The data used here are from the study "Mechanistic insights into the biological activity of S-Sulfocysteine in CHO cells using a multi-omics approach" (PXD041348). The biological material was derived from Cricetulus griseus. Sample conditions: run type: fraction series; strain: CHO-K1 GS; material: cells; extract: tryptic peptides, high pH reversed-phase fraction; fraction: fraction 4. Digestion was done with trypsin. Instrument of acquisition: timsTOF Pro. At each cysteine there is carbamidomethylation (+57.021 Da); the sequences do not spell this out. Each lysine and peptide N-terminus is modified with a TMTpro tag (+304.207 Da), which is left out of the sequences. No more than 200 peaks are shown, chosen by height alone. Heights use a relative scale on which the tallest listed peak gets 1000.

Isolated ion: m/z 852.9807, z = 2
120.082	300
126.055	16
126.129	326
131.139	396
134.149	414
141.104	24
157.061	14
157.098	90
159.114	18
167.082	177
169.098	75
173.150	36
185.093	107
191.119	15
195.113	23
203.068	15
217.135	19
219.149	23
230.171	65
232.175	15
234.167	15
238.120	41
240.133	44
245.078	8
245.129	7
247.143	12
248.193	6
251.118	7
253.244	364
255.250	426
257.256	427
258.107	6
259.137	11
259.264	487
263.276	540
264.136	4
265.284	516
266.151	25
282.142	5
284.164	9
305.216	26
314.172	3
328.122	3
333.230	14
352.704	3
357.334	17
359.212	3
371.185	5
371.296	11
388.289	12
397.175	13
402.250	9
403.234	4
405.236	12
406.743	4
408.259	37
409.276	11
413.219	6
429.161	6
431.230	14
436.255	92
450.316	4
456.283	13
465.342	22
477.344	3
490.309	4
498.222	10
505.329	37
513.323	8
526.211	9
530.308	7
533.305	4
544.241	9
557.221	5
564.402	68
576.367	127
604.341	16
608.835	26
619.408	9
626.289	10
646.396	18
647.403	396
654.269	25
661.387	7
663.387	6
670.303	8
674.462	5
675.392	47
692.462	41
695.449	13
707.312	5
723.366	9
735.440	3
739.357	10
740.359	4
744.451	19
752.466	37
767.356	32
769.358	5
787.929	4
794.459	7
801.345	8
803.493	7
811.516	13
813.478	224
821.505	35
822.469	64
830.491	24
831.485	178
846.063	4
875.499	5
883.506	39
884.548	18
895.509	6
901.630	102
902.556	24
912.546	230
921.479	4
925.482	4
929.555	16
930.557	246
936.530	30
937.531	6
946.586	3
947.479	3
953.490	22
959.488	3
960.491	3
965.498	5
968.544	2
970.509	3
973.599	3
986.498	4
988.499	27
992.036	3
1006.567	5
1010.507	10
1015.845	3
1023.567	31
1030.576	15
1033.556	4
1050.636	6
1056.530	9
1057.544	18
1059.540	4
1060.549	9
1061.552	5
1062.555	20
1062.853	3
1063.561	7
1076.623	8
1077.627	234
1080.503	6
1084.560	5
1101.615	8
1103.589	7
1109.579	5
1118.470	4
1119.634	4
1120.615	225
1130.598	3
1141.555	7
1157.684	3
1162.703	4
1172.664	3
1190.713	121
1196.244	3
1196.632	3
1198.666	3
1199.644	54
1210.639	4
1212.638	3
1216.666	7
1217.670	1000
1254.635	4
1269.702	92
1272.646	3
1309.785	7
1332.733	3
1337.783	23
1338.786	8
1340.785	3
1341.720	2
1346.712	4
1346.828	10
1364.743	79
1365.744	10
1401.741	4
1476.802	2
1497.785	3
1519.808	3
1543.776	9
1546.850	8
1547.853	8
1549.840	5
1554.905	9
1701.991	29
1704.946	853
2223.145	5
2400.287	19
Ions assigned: y2 at 564.402, y3 at 695.449, y4 at 752.466, y5 at 883.506, y6 at 1030.576, y7 at 1101.615, y9 at 1269.702, b1 at 436.255, b2 at 533.305, b3 at 604.341, b6 at 953.490, b7 at 1010.507, b8 at 1141.555, b9 at 1254.635, y4-NH3 at 735.440, a1 at 408.259, parent at 1704.946, imm(F) at 120.082, tag ion at 305.216, reporter at 126.129, reporter at 131.139, reporter at 134.149
Shortlist:
1) MPAAFMGMLK: very likely
Theoretical neutral mass: 1703.9422 Da
Mass error: +2.7 ppm
Backbone bonds with an ion: 9 of 9
Neutral mass: 1703.947 Da